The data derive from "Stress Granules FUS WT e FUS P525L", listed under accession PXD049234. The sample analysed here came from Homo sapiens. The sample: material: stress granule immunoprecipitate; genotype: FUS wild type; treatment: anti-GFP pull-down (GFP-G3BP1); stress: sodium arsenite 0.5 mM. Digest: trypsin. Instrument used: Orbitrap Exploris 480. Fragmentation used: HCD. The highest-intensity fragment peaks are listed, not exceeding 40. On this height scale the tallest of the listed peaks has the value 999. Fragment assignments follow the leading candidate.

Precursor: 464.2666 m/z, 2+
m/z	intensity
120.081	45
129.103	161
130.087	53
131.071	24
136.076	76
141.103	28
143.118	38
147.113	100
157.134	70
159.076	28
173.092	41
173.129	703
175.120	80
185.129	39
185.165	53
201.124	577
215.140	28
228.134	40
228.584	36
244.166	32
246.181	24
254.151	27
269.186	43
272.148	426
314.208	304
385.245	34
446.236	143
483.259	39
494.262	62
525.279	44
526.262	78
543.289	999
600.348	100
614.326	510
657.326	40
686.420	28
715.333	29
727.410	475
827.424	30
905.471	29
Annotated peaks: 175.12 is y1+ +R | 446.24 is y4+ +PSS | 543.29 is y5+ +P | 272.15 is y5++ | 614.33 is y6+ +A | 727.41 is y7+ +L | 201.12 is b2+ +SL | 314.21 is b3+ +L | 385.25 is b4+ +A | 525.28 is y5-H2O+ | 526.26 is y5-NH3+ | 173.13 is a2+ | 157.13 is internal-LA-CO | 185.13 is internal-LA
Peptide candidates: {"SLLAPPSSR": 0.99}
Mods: none
Calculated mass: 926.5185 Da
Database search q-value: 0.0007
Source protein: Citron Rho-interacting kinase (CIT, O14578)
Position in protein: 1331-1339
Organism: Homo sapiens
Precursor neutral mass: 926.519 Da
Stretches of unproven order: S1-L2, P6-S8